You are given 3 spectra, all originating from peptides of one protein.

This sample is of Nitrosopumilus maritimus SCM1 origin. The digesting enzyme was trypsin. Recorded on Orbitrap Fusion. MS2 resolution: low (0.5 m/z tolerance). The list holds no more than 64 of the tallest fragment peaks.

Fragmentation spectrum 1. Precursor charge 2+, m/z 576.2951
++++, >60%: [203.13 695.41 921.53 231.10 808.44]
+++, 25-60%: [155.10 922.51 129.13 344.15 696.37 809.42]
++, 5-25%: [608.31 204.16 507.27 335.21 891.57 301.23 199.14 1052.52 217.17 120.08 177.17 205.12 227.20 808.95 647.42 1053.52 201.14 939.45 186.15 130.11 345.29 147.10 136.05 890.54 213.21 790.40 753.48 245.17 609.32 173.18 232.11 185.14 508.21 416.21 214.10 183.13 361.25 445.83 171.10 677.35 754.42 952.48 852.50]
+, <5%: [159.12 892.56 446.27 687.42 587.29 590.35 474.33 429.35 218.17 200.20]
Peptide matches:
1. VMLLSTGDMGK (0.99)
Peak identities: {"a2": 203.13, "y7": 695.41, "y9": 921.53, "b2": 231.10, "y8": 808.44, "y9 iso1": 922.51, "y1-H2O": 129.13, "b3": 344.15, "y7 iso1": 696.37, "y6": 608.31, "y2": 204.16, "y5": 507.27, "y3": 335.21, "y10": 1052.52, "y10 iso1": 1053.52, "y2-H2O": 186.15, "y1": 147.10, "b2-H2O": 213.21, "y8-H2O": 790.40, "y6 iso1": 609.32, "y5 iso1": 508.21, "y7-H2O": 677.35, "y6-H2O": 590.35, "a4": 429.35}

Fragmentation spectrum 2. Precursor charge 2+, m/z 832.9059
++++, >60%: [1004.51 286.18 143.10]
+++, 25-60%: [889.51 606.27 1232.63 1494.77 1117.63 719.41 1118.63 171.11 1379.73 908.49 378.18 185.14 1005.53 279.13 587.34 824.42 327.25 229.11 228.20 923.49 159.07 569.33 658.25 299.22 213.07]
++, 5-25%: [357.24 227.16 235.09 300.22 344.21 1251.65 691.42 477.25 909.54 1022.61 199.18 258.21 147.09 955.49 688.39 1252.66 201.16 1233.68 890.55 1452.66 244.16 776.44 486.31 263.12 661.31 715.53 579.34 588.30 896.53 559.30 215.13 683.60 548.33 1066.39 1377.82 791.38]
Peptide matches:
1. AVDFDLDGLIESDQK (0.99)
Peak identities: {"y9": 1004.51, "b3": 286.18, "a2": 143.10, "y8": 889.51, "y5": 606.27, "y11": 1232.63, "y13": 1494.77, "y10": 1117.63, "y6": 719.41, "y10 iso1": 1118.63, "b2": 171.11, "y12": 1379.73, "y9 iso1": 1005.53, "y4": 477.25, "a3 or y2-NH3": 258.21, "y1": 147.09, "y11 iso1": 1233.68, "y8 iso1": 890.55, "b7": 776.44, "b6": 661.31, "y10++": 559.30, "b5": 548.33}

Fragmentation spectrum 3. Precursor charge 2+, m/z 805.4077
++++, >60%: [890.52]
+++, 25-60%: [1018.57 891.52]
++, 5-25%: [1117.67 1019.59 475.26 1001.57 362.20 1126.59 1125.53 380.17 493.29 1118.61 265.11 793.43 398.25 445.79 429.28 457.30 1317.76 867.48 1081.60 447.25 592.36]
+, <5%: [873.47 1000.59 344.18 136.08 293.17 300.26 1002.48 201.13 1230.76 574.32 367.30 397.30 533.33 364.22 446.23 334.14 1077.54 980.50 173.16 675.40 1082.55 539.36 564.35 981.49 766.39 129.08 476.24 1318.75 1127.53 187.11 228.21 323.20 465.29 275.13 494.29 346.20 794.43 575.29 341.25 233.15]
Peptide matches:
1. EYSLVQPPYMINR (0.99)
Peak identities: {"y7": 890.52, "y8": 1018.57, "y7 iso1": 891.52, "y9": 1117.67, "y8 iso1": 1019.59, "b4-H2O": 475.26, "y8-NH3": 1001.57, "b3-H2O": 362.20, "b3": 380.17, "b4": 493.29, "y9 iso1": 1118.61, "a2": 265.11, "y6": 793.43, "y7++": 445.79, "y11": 1317.76, "b5": 592.36, "y7-NH3": 873.47, "y8-H2O": 1000.59, "imm. Y": 136.08, "b2": 293.17, "y8-NH3 iso1": 1002.48, "y10": 1230.76, "b5-H2O": 574.32, "y6++": 397.30, "y4": 533.33, "b9": 1077.54, "a5": 564.35, "y11 iso1": 1318.75, "a4": 465.29, "b2-H2O": 275.13, "b4 iso1": 494.29, "y6 iso1": 794.43}

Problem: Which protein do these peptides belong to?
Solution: Serine--tRNA ligase (serS, A9A4V3).

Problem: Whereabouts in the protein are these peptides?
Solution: AVDFDLDGLIESDQK (22-36), EYSLVQPPYMINR (188-200), VMLLSTGDMGK (317-327).

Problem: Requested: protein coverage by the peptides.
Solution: They account for 39 of the protein's 421 residues (9%).